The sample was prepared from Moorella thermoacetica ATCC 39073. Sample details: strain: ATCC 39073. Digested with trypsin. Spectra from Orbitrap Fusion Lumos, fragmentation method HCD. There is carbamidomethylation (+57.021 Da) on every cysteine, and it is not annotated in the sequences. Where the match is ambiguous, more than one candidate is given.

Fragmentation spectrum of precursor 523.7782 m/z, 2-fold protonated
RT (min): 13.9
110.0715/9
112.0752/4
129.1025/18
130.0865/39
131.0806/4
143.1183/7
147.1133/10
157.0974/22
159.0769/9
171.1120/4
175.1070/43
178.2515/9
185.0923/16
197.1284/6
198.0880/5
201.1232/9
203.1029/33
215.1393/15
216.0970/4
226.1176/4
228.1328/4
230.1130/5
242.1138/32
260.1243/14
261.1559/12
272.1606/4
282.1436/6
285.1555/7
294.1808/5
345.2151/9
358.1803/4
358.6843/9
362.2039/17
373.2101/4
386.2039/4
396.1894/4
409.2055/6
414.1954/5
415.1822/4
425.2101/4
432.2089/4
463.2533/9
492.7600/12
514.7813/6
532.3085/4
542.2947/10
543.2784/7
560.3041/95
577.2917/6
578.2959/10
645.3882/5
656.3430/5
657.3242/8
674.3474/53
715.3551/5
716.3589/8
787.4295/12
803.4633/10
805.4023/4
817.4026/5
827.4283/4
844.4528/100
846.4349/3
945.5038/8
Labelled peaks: 129.1025 [y(1)-H2O], 130.0865 [y(1)-NH3], 131.0806 [internal TG-CO], 143.1183 [internal GL-CO], 147.1133 [y(1)], 159.0769 [internal TG], 171.1120 [internal GL], 175.1070 [a(2)], 185.0923 [b(2)-H2O], 198.0880 [internal TN-H2O], 203.1029 [b(2)], 216.0970 [internal TN], 228.1328 [internal LN], 242.1138 [b(3)-H2O], 260.1243 [b(3)], 261.1559 [y(2)], 272.1606 [internal TGL], 285.1555 [internal GLN], 345.2151 [a(4)], 362.2039 [y(3)], 373.2101 [b(4)], 386.2039 [internal TGLN], 414.1954 [internal NPTT], 463.2533 [y(4)], 542.2947 [y(5)-H2O], 543.2784 [y(5)-NH3], 560.3041 [y(5)], 656.3430 [y(6)-H2O], 657.3242 [y(6)-NH3], 674.3474 [y(6)], 787.4295 [y(7)], 827.4283 [y(8)-NH3], 844.4528 [y(8)], 945.5038 [y(9)]
Best match: TTGLNPTTNK, 99%
Formula: C43H75N13O17
Calculated monoisotopic mass: 1045.5404 Da
Precursor mass error: +1.4 ppm
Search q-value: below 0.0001
Order not shown by the fragments: none